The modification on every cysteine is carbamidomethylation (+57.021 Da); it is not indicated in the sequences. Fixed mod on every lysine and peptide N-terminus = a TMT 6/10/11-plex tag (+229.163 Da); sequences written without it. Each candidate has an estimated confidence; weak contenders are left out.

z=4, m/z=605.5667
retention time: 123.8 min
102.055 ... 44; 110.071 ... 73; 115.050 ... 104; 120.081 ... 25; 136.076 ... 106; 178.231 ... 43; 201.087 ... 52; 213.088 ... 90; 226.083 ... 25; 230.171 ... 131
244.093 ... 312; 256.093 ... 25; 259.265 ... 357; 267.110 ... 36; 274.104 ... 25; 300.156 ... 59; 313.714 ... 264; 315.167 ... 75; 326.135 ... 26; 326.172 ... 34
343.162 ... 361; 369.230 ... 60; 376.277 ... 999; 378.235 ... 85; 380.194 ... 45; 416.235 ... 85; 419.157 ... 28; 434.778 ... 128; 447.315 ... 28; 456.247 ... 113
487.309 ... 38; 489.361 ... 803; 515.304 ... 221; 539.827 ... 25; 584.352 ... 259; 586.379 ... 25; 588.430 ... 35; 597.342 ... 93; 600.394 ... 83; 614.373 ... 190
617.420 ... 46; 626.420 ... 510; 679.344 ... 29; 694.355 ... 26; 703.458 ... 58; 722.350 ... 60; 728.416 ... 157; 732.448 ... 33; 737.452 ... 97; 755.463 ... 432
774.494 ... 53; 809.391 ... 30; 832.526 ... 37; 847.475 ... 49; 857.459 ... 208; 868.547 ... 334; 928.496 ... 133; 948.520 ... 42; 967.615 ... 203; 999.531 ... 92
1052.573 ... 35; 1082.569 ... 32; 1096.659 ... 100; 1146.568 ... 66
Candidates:
- GEVVNEAAM[+15.9949]PDLTDDQLK	0.99
Modified residues: oxidation on M9
Monoisotopic mass: 2418.2354 Da
Error: +0.9 ppm
Share of listed intensity explained: 46%
Bonds covered: 14 of 17
From protein: Pyruvate dehydrogenase E1 component subunit alpha (pdhA, P21881)
Protein positions: 33-50
Taxon: Bacillus subtilis
Measured neutral mass: 2418.238 Da
Fragment ions:
376.277	y1
489.361	y2
343.162	internal VNE
515.304	b3
857.459	b6
614.373	b4
728.416	b5
928.496	b7
230.171	tag ion
999.531	b8
416.235	b2
600.394	y3-NH3
1146.568	b9
847.475	y5
617.420	y3
102.055	Imm-E
948.520	y6
487.309	a3
326.172	internal PDL
732.448	y4
1082.569	b9-CH4SO
586.379	a4

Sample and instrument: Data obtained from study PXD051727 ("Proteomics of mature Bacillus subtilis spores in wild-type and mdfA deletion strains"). organism=Bacillus subtilis PY79. Experimental condition: strain: PY79; material: mature spores; extract: high pH reversed-phase peptide fraction; fraction: 1. Peptides were produced with trypsin as the protease. The instrument used was Orbitrap Fusion.